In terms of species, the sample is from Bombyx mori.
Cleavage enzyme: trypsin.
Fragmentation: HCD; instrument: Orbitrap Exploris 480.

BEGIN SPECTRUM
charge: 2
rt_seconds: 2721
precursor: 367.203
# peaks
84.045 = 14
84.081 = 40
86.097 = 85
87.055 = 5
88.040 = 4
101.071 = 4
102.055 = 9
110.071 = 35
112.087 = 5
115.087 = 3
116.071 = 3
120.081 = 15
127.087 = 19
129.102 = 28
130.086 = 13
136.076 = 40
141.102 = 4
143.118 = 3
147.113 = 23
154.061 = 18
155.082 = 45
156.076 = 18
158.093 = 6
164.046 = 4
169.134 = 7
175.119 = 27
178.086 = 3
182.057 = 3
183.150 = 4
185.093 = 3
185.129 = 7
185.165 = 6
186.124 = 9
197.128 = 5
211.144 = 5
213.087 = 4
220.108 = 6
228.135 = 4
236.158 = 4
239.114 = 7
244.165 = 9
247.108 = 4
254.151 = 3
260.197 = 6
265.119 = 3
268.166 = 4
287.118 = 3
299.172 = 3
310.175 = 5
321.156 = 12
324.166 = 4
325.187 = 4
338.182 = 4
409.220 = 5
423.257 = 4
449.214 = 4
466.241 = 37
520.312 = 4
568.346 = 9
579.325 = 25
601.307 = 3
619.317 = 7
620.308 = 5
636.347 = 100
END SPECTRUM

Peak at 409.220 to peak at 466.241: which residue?
The interval measures 57.021 and matches glycine (G), residue mass 57.021.

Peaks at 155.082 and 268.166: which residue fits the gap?
The spacing comes out at 113.084. That corresponds to leucine or isoleucine (L/I), residue mass 113.084.

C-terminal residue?
Residue: arginine (R).

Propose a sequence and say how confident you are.
PGLGAYR
Confidence in the match: secure, 99%
Runners-up: none

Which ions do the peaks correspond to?
175.119	y1
338.182	y2
409.220	y3
466.241	y4
579.325	y5
636.347	y6
155.082	b2
268.166	b3
325.187	b4
158.093	y1-17
321.156	y2-17
449.214	y4-17
619.317	y6-17
127.087	a2
228.135	internal GLG
299.172	internal GLGA
86.097	L/I immonium
112.087	R-17 immonium
136.076	Y immonium

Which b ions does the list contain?
b2, b3 and b4.

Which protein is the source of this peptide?
Chorion early B (ErB.2, Q17215), residues 28 to 34.